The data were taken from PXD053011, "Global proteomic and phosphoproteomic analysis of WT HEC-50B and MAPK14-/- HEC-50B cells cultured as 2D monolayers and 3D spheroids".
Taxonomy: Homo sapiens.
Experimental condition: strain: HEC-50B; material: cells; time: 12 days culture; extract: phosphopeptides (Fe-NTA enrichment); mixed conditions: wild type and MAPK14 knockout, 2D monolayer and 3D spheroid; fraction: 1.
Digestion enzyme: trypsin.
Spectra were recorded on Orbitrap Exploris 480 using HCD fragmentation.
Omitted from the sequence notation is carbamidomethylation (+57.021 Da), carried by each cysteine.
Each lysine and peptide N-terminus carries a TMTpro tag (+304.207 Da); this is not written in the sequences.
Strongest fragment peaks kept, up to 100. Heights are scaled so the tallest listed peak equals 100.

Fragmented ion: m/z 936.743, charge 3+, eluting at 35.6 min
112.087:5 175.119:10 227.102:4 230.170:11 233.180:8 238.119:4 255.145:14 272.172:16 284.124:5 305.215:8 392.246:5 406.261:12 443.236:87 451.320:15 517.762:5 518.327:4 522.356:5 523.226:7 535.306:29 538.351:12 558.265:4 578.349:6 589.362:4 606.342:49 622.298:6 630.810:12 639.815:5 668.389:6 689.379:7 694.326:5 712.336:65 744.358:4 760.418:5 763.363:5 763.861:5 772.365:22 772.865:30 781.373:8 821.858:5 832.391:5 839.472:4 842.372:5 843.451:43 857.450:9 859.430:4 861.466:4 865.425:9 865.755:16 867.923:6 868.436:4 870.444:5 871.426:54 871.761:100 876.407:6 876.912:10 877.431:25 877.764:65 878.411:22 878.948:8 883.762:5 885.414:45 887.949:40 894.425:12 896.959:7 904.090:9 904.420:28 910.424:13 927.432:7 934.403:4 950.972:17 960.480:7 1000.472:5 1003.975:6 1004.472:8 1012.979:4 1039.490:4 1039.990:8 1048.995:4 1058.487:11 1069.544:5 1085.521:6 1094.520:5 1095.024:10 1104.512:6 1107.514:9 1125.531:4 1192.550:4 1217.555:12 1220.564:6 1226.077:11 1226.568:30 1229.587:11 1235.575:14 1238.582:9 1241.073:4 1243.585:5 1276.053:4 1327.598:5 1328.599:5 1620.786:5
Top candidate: TEAPGT(+79.97)PEGPEPERPS(+79.97)PGDGNPR (99%)
PTMs: phosphorylation on T6 and phosphorylation on S16
Molecular formula: C105[13C]7H177N31[15N]2O47P2
Matched intensity: 39%
Bonds covered: 10 of 22
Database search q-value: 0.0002
Protein: Solute carrier family 12 member 7 (SLC12A7, Q9Y666)
Taxon: Homo sapiens
Fragment annotation: 175.119 y1, 272.172 y2, 443.236 y4, 558.265 y5, 712.336 y7, 934.403 y17 2+, 406.261 b1, 535.306 b2, 606.342 b3, 760.418 b5, 255.145 y2-NH3, 694.326 y7-H2O, 878.411 y9-H3PO4, 517.762 y10-H3PO4 2+, 630.810 y12-H3PO4 2+, 772.365 y15-H3PO4 2+, 885.414 y17-H3PO4 2+, 843.451 b6-H3PO4, 1069.544 b8-H3PO4, 578.349 a3, 904.090 p-H3PO4 3+, 284.124 internal-PEG, 112.087 imm. R-NH3, 305.215 intact tag, 772.865 y15-H3PO4 2+ isotope